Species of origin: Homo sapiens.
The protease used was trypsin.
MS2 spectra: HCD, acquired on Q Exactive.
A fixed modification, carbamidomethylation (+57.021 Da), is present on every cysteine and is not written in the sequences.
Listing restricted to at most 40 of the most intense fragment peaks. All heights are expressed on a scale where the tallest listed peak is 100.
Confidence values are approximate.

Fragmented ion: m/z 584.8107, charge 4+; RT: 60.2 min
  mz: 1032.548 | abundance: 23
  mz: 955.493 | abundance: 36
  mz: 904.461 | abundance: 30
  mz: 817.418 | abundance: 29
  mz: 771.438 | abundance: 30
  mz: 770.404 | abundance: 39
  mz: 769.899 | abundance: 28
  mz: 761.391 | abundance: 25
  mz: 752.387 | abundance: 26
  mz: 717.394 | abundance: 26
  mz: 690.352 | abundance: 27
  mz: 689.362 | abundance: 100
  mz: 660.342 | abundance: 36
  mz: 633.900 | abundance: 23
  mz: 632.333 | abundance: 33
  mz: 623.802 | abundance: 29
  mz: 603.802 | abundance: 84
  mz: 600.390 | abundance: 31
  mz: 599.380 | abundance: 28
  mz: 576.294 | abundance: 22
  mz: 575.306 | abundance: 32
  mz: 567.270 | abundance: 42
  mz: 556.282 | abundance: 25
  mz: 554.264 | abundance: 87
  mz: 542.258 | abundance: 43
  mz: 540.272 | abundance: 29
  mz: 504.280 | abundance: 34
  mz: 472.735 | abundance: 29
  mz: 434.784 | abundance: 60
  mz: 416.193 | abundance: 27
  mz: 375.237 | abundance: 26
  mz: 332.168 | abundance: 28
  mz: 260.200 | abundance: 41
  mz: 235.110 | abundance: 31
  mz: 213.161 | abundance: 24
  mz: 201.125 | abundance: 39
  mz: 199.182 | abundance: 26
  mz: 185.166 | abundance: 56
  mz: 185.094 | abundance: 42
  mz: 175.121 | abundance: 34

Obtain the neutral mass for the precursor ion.
The value is 2335.214 Da, the product of (m/z − 1.00728) and 4.

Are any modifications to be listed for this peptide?
No, none.

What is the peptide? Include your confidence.
SHHFHNAIYVLLSGAGGAEVTR [almost certain, 99%]

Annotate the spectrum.
175.12 → y1
375.24 → y3
416.19 → b7 2+
472.74 → b8 2+
504.28 → y4
554.26 → b9 2+
575.31 → y5
603.80 → b10 2+
632.33 → y6
660.34 → b11 2+
689.36 → y7
817.42 → y9
904.46 → y10